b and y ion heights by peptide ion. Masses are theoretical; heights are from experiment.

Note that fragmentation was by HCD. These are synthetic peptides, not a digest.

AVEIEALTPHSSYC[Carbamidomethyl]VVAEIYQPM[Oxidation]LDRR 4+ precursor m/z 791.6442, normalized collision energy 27
166.1137 111 y2^2
171.1128 999 b2
175.1190 222 y1
300.1554 888 b3
331.2201 278 y2
413.2395 222 b4
542.2820 166 b5
604.3162 111 y9^2
613.3192 166 b6
704.3561 222 y11^2
747.3577 389 y18^3
753.8903 166 y12^2
779.7087 888 y19^3
803.4193 111 y6
813.3912 166 y20^3
851.0859 222 y21^3
874.7650 444 y22^3
883.4398 55 y14^2
914.4509 111 b17^2
917.7792 721 y23^3
955.4738 389 y24^3
998.4880 611 y25^3
1008.4875 111 y16^2
1052.0035 333 y17^2
1094.5411 111 y8
1120.5330 111 y18^2
1169.0593 943 y19^2
1219.5833 222 y20^2
1311.6438 111 y22^2

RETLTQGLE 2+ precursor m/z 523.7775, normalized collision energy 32
148.0604 400 y1
261.1445 70 y2
365.1981 20 b6^2
387.1987 30 b3
393.7089 140 b7^2
500.2827 140 b4
601.3304 130 b5
729.3890 230 b6
786.4105 999 b7
899.4945 170 b8

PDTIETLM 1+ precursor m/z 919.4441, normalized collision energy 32
213.0870 340 b2
263.1424 50 y2
314.1347 999 b3
427.2187 330 b4
493.2327 40 y4
556.2613 310 b5
657.3090 180 b6
770.3931 40 b7

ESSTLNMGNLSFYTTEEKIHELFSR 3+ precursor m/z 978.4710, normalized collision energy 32
175.1190 256 y1
217.0819 158 b2
262.1510 158 y2
326.1767 61 y5^2
405.1616 97 b4
409.2194 256 y3
515.2957 73 y8^2
518.2457 73 b5
522.3035 378 y4
651.3461 317 y5
694.8621 110 y11^2
745.3859 183 y12^2
763.3291 73 b7
788.4050 743 y6
826.9175 329 y13^2
900.4518 256 y14^2
901.4890 463 y7
943.9678 597 y15^2
1000.5098 280 y16^2
1029.5840 280 y8
1057.5312 158 y17^2
1086.0420 999 y18^2
1151.5623 463 y19^2
1158.6266 292 y9
1208.5837 536 y20^2
1265.1257 134 y21^2
1287.6692 207 y10
1315.6495 73 y22^2
1388.7168 366 y11
1489.7645 475 y12
1652.8279 219 y13
1799.8962 146 y14
1886.9283 122 y15

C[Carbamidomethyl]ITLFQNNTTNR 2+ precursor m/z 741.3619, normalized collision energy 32
175.1190 330 y1
274.1220 390 b2
289.1619 40 y2
375.1697 500 b3
390.2096 60 y3
488.2537 80 b4
491.2572 100 y4
497.7387 30 y8^2
605.3002 110 y5
635.3221 100 b5
719.3431 350 y6
994.4701 999 y8
1107.5542 400 y9
1208.6018 969 y10

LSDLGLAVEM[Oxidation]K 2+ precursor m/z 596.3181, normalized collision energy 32
147.1128 50 y1
201.1234 430 b2
294.1482 310 y2
316.1503 869 b3
423.1908 210 y3
429.2344 40 b4
438.7466 10 y8^2
486.2558 130 b5
522.2592 250 y4
593.2963 549 y5
599.3399 30 b6
670.3770 30 b7
706.3804 220 y6
763.4019 999 y7
876.4859 240 y8
991.5129 370 y9
1078.5449 350 y10

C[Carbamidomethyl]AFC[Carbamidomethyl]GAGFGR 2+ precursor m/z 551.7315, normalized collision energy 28
175.1190 120 y1
232.0750 509 b2
232.1404 100 y2
362.6634 80 y7^2
379.1435 430 b3
436.2303 160 y4
507.2674 130 y5
564.2889 619 y6
724.3195 689 y7
871.3879 999 y8
942.4250 110 y9

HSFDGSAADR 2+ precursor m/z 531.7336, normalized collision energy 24
175.1190 250 y1
225.0982 999 b2
361.1830 20 y3
372.1666 100 b3
432.2201 30 y4
463.2041 20 y9^2
487.1936 230 b4
519.2521 30 y5
544.2150 20 b5
576.2736 370 y6
631.2471 10 b6
691.3005 230 y7
702.2842 20 b7
773.3213 20 b8
838.3690 839 y8
888.3483 140 b9
925.4010 769 y9

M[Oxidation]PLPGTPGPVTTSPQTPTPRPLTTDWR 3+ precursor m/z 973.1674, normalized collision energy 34
175.1190 100 y1
245.0954 250 b2
358.1795 310 b3
361.1983 999 y2
613.3014 20 b6
833.4390 50 y14^2
876.9550 30 y15^2
888.4574 30 y7
927.4789 40 y16^2
978.0027 80 y17^2
1027.5369 20 y18^2
1076.0632 40 y19^2
1104.5740 50 y20^2
1153.1003 210 y21^2
1203.6243 20 y22^2
1232.1350 30 y23^2
1280.6614 190 y24^2

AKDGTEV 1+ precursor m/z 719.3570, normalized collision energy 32
200.1394 769 b2
247.1288 260 y2
315.1663 999 b3
372.1878 270 b4
473.2354 549 b5
520.2249 180 y5
602.2780 799 b6
648.3199 370 y6

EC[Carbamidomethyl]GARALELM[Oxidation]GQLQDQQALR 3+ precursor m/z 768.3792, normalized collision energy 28
175.1190 357 y1
288.2030 143 y2
359.2401 214 y3
486.2671 143 y8^2
487.2987 214 y4
500.7477 285 b9^2
574.2654 214 b10^2
615.3573 214 y5
666.8054 285 b12^2
723.3474 214 b13^2
730.3842 714 y6
758.3614 214 b7
858.4428 999 y7
887.4040 428 b8
971.5269 714 y8
1000.4880 357 b9
1007.5286 214 y18^2
1147.5234 214 b10
1156.6069 428 y10

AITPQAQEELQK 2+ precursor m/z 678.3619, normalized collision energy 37
147.1128 300 y1
185.1284 999 b2
275.1714 190 y2
286.1761 190 b3
388.2554 200 y3
487.2511 20 y8^2
517.2980 170 y4
535.7775 400 y9^2
646.3406 160 y5
774.3992 110 y6
845.4363 500 y7
973.4949 140 y8
1070.5476 430 y9
1171.5953 70 y10

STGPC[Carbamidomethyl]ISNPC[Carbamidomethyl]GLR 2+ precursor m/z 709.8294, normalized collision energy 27
175.1190 100 y1
189.0870 40 b2
288.2030 20 y2
343.1612 20 b4
345.2245 60 y3
503.1919 50 b5
505.2551 30 y4
538.7524 40 y9^2
587.2788 849 y10^2
602.3079 629 y5
615.7896 769 y11^2
616.2759 549 b6
666.3134 70 y12^2
703.3079 20 b7
716.3508 260 y6
803.3829 999 y7
817.3509 40 b8
916.4669 280 y8
1076.4976 120 y9
1173.5503 70 y10
1230.5718 90 y11